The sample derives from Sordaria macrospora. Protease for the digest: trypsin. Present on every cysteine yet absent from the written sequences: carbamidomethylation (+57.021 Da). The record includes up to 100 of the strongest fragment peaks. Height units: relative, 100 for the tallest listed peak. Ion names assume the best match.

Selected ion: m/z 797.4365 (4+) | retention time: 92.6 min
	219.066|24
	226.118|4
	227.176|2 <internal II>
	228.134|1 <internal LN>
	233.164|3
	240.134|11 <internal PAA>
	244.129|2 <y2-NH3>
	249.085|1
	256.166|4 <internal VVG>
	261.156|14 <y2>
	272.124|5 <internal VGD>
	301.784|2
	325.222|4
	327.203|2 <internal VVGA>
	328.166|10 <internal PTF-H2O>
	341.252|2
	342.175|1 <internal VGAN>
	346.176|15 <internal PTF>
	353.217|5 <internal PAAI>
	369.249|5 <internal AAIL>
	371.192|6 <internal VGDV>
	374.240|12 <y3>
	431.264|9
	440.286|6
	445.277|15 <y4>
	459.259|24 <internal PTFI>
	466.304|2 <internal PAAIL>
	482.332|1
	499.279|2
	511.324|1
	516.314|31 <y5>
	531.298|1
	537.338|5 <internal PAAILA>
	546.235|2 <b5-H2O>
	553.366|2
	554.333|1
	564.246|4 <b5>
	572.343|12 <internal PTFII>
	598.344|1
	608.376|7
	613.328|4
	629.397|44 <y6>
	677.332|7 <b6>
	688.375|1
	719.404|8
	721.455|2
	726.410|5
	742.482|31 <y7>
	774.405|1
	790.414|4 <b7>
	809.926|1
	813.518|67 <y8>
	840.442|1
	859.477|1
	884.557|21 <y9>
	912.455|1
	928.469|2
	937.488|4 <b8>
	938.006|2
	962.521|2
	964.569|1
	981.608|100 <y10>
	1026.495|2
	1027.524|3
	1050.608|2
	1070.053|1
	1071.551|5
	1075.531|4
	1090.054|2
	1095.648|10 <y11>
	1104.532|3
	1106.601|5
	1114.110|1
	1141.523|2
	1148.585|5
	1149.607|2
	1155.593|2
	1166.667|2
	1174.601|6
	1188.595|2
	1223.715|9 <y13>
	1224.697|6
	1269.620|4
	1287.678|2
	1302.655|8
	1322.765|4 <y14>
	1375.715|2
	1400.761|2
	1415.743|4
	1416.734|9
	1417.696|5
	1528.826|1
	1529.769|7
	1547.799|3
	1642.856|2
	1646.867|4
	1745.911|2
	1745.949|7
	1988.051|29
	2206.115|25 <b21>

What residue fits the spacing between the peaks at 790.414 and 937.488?
A difference of 147.074 is observed; it matches phenylalanine (F), residue mass 147.068.

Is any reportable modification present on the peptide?
Yes. The peptide carries the following: oxidation on M2.

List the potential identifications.
AM[Oxidation]PTFIIFKDGEKVGDVVGANPAAILAALNK - secure, 99%